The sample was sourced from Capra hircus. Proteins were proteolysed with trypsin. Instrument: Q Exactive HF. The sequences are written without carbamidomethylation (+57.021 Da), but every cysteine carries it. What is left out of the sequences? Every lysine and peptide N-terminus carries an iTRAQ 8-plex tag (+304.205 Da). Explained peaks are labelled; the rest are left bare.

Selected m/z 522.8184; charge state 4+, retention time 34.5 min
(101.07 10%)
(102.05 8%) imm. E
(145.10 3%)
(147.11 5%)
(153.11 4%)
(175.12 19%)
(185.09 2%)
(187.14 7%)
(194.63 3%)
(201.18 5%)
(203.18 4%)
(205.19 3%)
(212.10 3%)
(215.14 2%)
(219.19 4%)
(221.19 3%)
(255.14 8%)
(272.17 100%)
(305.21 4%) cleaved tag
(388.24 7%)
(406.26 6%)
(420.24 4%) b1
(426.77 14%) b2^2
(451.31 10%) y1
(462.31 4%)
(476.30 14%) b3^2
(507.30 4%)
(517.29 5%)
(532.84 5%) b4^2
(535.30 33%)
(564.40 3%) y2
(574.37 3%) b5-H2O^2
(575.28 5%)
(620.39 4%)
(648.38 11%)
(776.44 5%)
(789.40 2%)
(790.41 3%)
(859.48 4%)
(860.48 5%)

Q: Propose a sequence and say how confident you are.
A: DKVLTTEELK, probability 99%

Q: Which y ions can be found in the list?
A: y1 and y2.

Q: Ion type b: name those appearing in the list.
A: b1, b2, b3 and b4.

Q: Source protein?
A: Arginine--tRNA ligase, cytoplasmic (RARS1, A0A452FHC1), residues 483 to 492 (not unique: other genes encoding it, 4).

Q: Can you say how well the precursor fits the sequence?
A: Theoretical m/z = 522.8224, thus error = -7.7 ppm.